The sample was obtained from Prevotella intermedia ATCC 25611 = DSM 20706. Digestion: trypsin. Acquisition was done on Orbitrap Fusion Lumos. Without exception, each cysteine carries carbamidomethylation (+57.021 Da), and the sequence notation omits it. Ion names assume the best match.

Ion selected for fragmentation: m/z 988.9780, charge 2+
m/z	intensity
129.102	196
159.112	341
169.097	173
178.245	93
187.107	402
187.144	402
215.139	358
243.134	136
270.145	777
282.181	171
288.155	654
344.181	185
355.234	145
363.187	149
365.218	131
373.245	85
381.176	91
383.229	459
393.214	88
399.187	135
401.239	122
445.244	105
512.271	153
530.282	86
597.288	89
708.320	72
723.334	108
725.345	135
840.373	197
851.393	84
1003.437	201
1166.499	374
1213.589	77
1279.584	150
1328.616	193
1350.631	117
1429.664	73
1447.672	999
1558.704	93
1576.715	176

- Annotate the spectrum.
  363.187 is y3 +KDT, 597.288 is y5 +SF, 725.345 is y6 +Q, 840.373 is y7 +D, 1003.437 is y8 +Y, 1166.499 is y9 +Y, 1279.584 is y10 +I, 1350.631 is y11 +A, 1447.672 is y12 +P, 1576.715 is y13 +E, 187.107 is b2 +SV, 288.155 is b3 +T, 401.239 is b4 +I, 530.282 is b5 +E, 708.320 is y6-17, 1429.664 is y12-18, 1558.704 is y13-18, 169.097 is b2-18, 270.145 is b3-18, 383.229 is b4-18, 512.271 is b5-18, 159.112 is a2, 373.245 is a4, 187.144 is int TI-28, 215.139 is int TI, 243.134 is int IE, 282.181 is int PAI, 344.181 is int TIE, 445.244 is int PAIY, 723.334 is int PAIYYD

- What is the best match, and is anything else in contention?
  SVTIEPAIYYDQSFKDT - 0.99

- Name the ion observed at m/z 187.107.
  m/z 187.107 is identified as b2, representing the first 2 residues (SV), charge 1+.

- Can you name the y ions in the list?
  y3, y5, y6, y7, y8, y9, y10, y11, y12 and y13.